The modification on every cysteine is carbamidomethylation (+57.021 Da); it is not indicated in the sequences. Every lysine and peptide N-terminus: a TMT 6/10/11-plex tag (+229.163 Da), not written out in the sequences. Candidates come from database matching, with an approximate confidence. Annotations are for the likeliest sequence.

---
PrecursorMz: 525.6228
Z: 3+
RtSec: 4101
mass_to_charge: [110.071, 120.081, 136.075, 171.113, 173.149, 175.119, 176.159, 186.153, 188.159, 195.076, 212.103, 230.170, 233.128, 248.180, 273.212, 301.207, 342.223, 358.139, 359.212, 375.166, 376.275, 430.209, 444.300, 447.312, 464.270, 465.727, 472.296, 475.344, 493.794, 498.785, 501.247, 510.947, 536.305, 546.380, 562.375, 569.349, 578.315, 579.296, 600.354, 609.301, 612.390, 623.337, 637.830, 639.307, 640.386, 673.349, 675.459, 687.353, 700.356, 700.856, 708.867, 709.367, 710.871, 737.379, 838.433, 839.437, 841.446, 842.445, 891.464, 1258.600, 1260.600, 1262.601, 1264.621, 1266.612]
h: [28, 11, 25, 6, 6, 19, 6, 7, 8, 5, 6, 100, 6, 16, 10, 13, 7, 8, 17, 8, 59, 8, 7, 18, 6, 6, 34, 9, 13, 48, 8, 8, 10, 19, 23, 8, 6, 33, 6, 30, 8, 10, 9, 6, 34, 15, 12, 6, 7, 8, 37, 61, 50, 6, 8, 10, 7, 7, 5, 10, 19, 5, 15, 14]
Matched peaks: y1 +K 376.28; y2 +C 536.31; y3 +S 623.34; y4 +N 737.38; y5 +T 838.43; b1 +E 359.21; b2 +I 472.30; b3 +P 569.35; b4 +A 640.39; a2 444.30; a4 612.39; intact tag 230.17
Ranking:
1) EIPAPTNSCK [99%]
Formula: C62[13C]8H117N15[15N]2O21S
Theoretical neutral mass: 1573.8540 Da
Backbone bonds with an ion: 9 of 9
Source protein: Zinc finger E-box-binding homeobox 1 (Zeb1, Q64318)
Protein positions: 475-484
Species: Mus musculus
Observed mass: 1573.847 Da

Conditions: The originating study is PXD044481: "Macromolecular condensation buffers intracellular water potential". Species of origin: Mus musculus. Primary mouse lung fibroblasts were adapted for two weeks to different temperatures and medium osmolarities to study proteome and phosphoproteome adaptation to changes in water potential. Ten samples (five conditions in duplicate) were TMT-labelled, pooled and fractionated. Conditions of this sample: material: primary lung fibroblasts; tmt channels: control, hypoosmotic, hyperosmotic, low temperature, high temperature (duplicates) mixed in one run. Cleavage enzyme: trypsin. Instrument: Q Exactive; fragmentation: HCD.